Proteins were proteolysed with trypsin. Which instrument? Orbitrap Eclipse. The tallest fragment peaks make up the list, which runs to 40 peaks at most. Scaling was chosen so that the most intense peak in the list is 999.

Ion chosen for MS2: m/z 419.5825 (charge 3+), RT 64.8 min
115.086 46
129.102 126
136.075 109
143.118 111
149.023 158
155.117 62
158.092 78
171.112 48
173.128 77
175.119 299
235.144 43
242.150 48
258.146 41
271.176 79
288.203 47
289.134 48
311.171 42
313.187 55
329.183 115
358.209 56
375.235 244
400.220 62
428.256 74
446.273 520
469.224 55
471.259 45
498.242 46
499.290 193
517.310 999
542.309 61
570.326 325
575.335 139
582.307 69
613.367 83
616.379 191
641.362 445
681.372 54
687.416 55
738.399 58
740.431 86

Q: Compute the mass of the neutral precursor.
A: Subtract 1.00728 from the m/z and multiply the result by 3: 1255.726 Da.

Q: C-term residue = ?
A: It is arginine (R).

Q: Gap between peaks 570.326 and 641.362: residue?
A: Delta = 71.036; match: alanine (A) (residue mass 71.037).

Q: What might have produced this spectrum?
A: KEAVAAAVAASLR [99%]

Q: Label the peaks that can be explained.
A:
m/z 143.12: int. AV-CO
m/z 158.09: y1-NH3
m/z 171.11: int. AV
m/z 175.12: y1
m/z 242.15: int. AVA
m/z 258.15: b2
m/z 271.18: y2-NH3
m/z 288.20: y2
m/z 311.17: b3-H2O
m/z 313.19: int. AVAA
m/z 329.18: b3
m/z 358.21: y3-NH3
m/z 375.24: y3
m/z 446.27: y4
m/z 499.29: b5
m/z 517.31: y5
m/z 570.33: b6
m/z 613.37: a7
m/z 616.38: y6
m/z 641.36: b7
m/z 687.42: y7
m/z 740.43: b8